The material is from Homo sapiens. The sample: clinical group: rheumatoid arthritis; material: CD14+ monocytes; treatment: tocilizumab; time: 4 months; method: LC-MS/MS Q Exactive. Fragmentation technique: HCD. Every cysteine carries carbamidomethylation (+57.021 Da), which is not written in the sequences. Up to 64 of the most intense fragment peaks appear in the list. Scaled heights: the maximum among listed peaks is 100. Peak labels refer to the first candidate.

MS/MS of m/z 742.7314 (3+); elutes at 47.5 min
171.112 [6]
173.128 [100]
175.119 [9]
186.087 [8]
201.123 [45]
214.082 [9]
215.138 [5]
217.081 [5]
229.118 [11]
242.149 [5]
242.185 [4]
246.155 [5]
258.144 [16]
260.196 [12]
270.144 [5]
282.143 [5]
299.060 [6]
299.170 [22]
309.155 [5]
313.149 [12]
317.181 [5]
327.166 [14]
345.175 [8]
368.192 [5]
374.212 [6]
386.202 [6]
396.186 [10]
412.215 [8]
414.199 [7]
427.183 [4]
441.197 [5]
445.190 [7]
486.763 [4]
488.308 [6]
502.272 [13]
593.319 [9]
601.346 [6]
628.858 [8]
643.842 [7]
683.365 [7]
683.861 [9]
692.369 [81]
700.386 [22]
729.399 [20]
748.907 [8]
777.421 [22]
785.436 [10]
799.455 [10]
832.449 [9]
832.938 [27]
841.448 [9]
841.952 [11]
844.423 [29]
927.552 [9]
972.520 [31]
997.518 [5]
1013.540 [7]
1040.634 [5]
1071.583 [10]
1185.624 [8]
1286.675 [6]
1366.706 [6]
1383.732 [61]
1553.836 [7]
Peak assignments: [(175.119, "y1 +R"), (246.155, "y2 +A"), (374.212, "y3 +Q"), (502.272, "y4 +Q"), (601.346, "y5 +V"), (729.399, "y6 +Q"), (844.423, "y7 +D"), (972.520, "y8 +K"), (486.763, "y8^2+"), (1071.583, "y9 +V"), (1185.624, "y10 +N"), (593.319, "y10^2+"), (1286.675, "y11 +T"), (643.842, "y11^2+"), (1383.732, "y12 +P"), (692.369, "y12^2+"), (748.907, "y13^2+ +L"), (1553.836, "y14 +G"), (777.421, "y14^2+"), (841.448, "y15^2+ +Q"), (1013.540, "y19^2+"), (201.123, "b2 +SL"), (258.144, "b3 +G"), (345.175, "b4 +S"), (1366.706, "y12-NH3"), (683.861, "y12-NH3^2+"), (832.449, "y15-H2O^2+"), (832.938, "y15-NH3^2+"), (327.166, "b4-H2O"), (414.199, "b5-H2O"), (683.365, "b14-NH3^2+"), (173.128, "a2"), (317.181, "a4"), (171.112, "internal LG"), (186.087, "internal QG"), (242.149, "internal IQ"), (299.170, "internal IQG"), (313.149, "internal PTN"), (386.202, "internal SIQG"), (412.215, "internal PTNV"), (841.952, "y15^2+ M+1")]
Best candidate: SLGSSIQGLPTNVKDQVQQAR (99%)
PTMs: none
Chemical formula: C93H160N30O33
Calculated monoisotopic mass: 2225.1764 Da
Bonds covered: 18 of 20
Source protein: Perilipin-3 (PLIN3, O60664)
Species: Homo sapiens
Order not shown by the fragments: S1-L2, S5-I6